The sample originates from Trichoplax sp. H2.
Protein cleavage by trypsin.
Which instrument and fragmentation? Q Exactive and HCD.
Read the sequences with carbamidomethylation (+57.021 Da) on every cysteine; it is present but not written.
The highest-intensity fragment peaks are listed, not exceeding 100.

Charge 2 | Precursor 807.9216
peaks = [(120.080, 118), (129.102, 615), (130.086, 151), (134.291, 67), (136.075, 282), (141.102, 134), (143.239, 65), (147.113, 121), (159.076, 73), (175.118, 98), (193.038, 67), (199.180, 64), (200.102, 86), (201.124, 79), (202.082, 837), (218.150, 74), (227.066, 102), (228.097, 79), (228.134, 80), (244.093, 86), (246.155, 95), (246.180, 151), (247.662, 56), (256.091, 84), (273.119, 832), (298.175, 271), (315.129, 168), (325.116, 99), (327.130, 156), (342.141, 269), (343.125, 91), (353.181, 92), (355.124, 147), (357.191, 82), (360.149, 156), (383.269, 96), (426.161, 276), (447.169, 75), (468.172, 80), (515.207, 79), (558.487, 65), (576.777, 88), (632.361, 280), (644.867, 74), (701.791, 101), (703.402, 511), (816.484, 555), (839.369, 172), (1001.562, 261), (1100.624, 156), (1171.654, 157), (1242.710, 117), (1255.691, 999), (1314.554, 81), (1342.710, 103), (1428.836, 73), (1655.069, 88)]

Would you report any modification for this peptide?
No modification to report.

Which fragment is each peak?
1255.691 (y12) | 202.082 (b2) | 273.119 (b3) | 129.102 (y1-H2O) | 816.484 (y8) | 703.402 (y7) | 632.361 (y6) | 342.141 (b4-H2O) | 327.130 (internal PDN) | 360.149 (b4) | 246.180 (y2) | 130.086 (y1-NH3) | 147.113 (y1) | 1342.710 (y13) | 343.125 (b4-NH3) | 256.091 (b3-NH3) | 228.134 (internal NL) | 159.076 (internal AS)

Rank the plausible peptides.
* SNASPDNLLAGSELVK 0.99